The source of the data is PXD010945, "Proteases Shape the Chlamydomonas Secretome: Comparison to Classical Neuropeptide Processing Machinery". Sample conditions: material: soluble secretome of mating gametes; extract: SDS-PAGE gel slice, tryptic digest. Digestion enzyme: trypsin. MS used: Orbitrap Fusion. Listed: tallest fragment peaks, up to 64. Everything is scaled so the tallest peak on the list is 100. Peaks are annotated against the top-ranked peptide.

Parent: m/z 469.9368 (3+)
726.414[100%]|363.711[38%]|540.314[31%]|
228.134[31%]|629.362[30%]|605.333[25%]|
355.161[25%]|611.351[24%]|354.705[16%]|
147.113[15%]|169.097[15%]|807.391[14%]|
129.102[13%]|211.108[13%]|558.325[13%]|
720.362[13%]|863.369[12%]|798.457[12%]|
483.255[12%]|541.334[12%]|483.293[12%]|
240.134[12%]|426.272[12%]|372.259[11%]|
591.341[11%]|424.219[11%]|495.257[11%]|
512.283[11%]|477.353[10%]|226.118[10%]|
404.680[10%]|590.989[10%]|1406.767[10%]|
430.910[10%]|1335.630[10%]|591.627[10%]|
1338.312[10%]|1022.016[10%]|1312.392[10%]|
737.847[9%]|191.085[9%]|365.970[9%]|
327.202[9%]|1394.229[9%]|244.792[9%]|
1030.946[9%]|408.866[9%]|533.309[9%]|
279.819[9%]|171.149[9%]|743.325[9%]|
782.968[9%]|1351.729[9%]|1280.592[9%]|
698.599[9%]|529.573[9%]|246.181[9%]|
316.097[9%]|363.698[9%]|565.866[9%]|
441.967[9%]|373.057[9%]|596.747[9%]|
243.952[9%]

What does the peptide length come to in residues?
14 residues in total.

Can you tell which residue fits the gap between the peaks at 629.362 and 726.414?
Gap 97.052: proline (P), residue mass 97.053.

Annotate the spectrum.
147.113 -> y1 +K | 372.259 -> y3 +KP | 558.325 -> y5 +AD | 629.362 -> y6 +A | 726.414 -> y7 +P | 363.711 -> y7^2+ | 228.134 -> b2 +VQ | 327.202 -> b3 +V | 426.272 -> b4 +V | 540.314 -> b5 +N | 611.351 -> b6 +A | 129.102 -> y1-H2O | 354.705 -> y7-H2O^2+ | 483.255 -> y10-NH3^2+ | 211.108 -> b2-NH3 | 240.134 -> internal AAP | 355.161 -> internal PAAD

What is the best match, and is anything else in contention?
1. VQVVNAAPAADKPK, 0.99

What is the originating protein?
Uncharacterized protein (CHLRE_03g176100v5, A8IDY8), residues 119 to 132.

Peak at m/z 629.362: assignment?
Peak at m/z 629.362, assigned y6: the last 6 residues (AADKPK), charge 1+.

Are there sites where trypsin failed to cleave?
No.